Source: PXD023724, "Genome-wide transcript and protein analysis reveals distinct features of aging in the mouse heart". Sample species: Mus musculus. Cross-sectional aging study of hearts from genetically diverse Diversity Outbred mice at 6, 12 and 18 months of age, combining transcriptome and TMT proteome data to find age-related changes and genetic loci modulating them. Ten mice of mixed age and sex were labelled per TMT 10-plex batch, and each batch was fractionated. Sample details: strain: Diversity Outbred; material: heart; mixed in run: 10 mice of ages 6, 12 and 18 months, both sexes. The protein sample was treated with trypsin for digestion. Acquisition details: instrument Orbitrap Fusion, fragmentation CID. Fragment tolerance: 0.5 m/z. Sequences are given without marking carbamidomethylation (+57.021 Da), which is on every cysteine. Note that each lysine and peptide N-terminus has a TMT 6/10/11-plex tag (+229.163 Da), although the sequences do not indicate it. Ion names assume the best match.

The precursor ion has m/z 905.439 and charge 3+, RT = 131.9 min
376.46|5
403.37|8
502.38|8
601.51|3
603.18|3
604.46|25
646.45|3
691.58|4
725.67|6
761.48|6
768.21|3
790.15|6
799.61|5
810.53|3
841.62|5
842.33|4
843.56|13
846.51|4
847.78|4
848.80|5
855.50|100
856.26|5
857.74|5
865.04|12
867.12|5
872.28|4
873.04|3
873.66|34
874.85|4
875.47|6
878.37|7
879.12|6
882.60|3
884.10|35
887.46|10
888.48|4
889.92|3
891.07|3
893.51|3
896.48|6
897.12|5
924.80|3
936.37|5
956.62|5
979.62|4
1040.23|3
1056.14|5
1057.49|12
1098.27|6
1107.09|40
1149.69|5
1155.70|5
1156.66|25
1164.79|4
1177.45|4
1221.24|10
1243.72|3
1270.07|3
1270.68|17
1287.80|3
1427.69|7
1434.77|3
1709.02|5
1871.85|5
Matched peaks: b18++ at 1107.09 | b4 at 604.46 | b19++ at 1156.66 | b21++ or y11-NH3 at 1270.68 | y7 at 843.56 | b17++ at 1057.49 | b20++ at 1221.24 | y3 at 403.37 | y4 at 502.38 | b11 at 1427.69 | b18-H2O++ at 1098.27 | b9 at 1149.69 | y18++ at 1056.14 | y8 at 956.62 | b15 at 1871.85 | b7 at 979.62 | y11 at 1287.80 | y5 at 601.51
Candidate peptides:
1) AM(ox)GVPM(ox)MGLDYSDEINQVVEVR: 65%
2) AM(ox)GVPMM(ox)GLDYSDEINQVVEVR: 35%
Source protein: Pregnancy zone protein (Pzp, Q61838); Protein's organism: Mus musculus